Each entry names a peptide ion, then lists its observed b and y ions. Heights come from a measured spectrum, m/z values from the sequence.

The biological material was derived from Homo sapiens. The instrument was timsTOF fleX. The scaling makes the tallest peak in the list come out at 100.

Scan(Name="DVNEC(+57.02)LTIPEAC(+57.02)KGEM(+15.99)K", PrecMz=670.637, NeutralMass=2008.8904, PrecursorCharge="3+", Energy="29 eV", peakList=[(329.146, 98, "b3+"), (458.188, 13, "b4+"), (533.239, 78, "y9++"), (589.781, 60, "y10++"), (608.307, 89, "y5+"), (618.219, 94, "b5+"), (640.305, 95, "y11++"), (696.847, 100, "y12++"), (768.338, 50, "y6+"), (776.862, 83, "y13++"), (841.383, 65, "y14++"), (898.405, 56, "y15++"), (1065.470, 57, "y9+"), (1178.554, 61, "y10+")])

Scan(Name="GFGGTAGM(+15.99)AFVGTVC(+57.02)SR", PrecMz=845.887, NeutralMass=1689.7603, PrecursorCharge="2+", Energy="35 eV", peakList=[(491.225, 92, "b6+"), (548.246, 75, "b7+"), (679.319, 100, "y6+"), (766.319, 50, "b9+"), (778.388, 29, "y7+"), (925.456, 40, "y8+"), (996.493, 11, "y9+"), (1143.529, 63, "y10+")])

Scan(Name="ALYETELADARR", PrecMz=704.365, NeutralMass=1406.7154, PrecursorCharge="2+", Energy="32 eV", peakList=[(402.257, 67, "y3+"), (517.284, 90, "y4+"), (701.405, 100, "y6+"), (707.325, 60, "b6+"), (820.409, 76, "b7+"), (931.496, 45, "y8+"), (1006.473, 22, "b9+")])

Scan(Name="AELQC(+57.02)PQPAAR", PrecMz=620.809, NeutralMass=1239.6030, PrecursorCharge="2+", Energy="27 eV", peakList=[(246.156, 19, "y2+"), (314.171, 51, "b3+"), (414.246, 22, "y4+"), (442.230, 47, "b4+"), (542.305, 26, "y5+"), (602.260, 68, "b5+"), (639.357, 100, "y6+"), (699.313, 31, "b6+"), (799.388, 45, "y7+"), (827.372, 27, "b7+"), (927.447, 15, "y8+"), (995.461, 27, "b9+"), (1040.531, 41, "y9+")])

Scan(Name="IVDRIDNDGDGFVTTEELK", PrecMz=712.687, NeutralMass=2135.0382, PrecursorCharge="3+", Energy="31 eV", peakList=[(260.197, 18, "y2+"), (360.692, 24, "y6++"), (389.239, 16, "y3+"), (410.227, 37, "y7++"), (471.238, 18, "b8++"), (484.288, 11, "b4+"), (499.749, 14, "b9++"), (512.271, 11, "y9++"), (518.282, 20, "y4+"), (557.262, 15, "b10++"), (569.785, 25, "y10++"), (585.773, 45, "b11++"), (597.372, 32, "b5+"), (619.330, 53, "y5+"), (659.307, 14, "b12++"), (708.841, 21, "b13++"), (712.399, 14, "b6+"), (720.377, 85, "y6+"), (759.365, 20, "b14++"), (819.446, 100, "y7+"), (826.442, 11, "b7+"), (938.932, 2, "b17++"), (941.469, 8, "b8+"), (962.450, 20, "y17++"), (966.514, 3, "y8+"), (998.490, 15, "b9+"), (1011.984, 12, "y18++"), (1023.536, 7, "y9+"), (1113.517, 14, "b10+"), (1138.563, 8, "y10+"), (1170.539, 35, "b11+"), (1195.584, 12, "y11+"), (1317.607, 8, "b12+"), (1416.675, 8, "b13+")])

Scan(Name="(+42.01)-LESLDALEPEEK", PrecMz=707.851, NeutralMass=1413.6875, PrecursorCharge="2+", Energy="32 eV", peakList=[(631.293, 100, "y5+"), (784.409, 78, "b7+"), (1010.504, 58, "b9+"), (1130.558, 64, "y10+"), (1139.547, 83, "b10+")])

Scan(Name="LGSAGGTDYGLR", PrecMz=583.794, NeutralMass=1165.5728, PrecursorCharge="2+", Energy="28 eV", peakList=[(329.182, 34, "b4+"), (345.224, 25, "y3+"), (386.203, 30, "b5+"), (508.288, 13, "y4+"), (623.315, 41, "y5+"), (659.299, 11, "b8+"), (724.362, 36, "y6+"), (781.384, 29, "y7+"), (822.363, 29, "b9+"), (838.405, 68, "y8+"), (909.442, 21, "y9+"), (996.474, 39, "y10+"), (1053.496, 100, "y11+")])

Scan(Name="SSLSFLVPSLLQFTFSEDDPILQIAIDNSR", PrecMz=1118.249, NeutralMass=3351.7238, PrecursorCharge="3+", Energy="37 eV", peakList=[(491.221, 46, "y4+"), (515.288, 53, "y9++"), (620.356, 73, "y11++"), (635.340, 74, "b6+"), (675.342, 24, "y6+"), (677.870, 65, "y12++"), (734.408, 100, "b7+"), (788.426, 38, "y7+"), (916.485, 47, "y8+"), (1029.569, 39, "y9+"), (1031.577, 45, "b10+"), (1105.042, 60, "y19++"), (1144.661, 38, "b11+"), (1218.126, 17, "y21++"), (1272.720, 18, "b12+"), (1310.169, 44, "y23++"), (1533.295, 46, "y27++")])

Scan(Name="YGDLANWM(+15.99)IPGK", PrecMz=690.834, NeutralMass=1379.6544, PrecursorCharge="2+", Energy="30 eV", peakList=[(204.134, 54, "y2+"), (301.187, 100, "y3+"), (336.119, 58, "b3+"), (414.271, 73, "y4+"), (449.203, 70, "b4+"), (520.240, 19, "b5+"), (561.307, 64, "y5+"), (634.283, 42, "b6+"), (747.386, 66, "y6+"), (820.362, 39, "b7+"), (861.429, 36, "y7+"), (932.466, 22, "y8+"), (967.398, 70, "b8+"), (1045.550, 40, "y9+"), (1080.482, 44, "b9+"), (1177.535, 9, "b10+"), (1217.598, 27, "y11+")])

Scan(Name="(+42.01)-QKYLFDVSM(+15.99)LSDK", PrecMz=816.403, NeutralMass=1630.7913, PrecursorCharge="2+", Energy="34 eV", peakList=[(262.140, 100, "y2+"), (462.235, 15, "b3+"), (1170.550, 18, "b9+"), (1170.571, 60, "y10+"), (1370.666, 85, "b11+"), (1485.693, 21, "b12+")])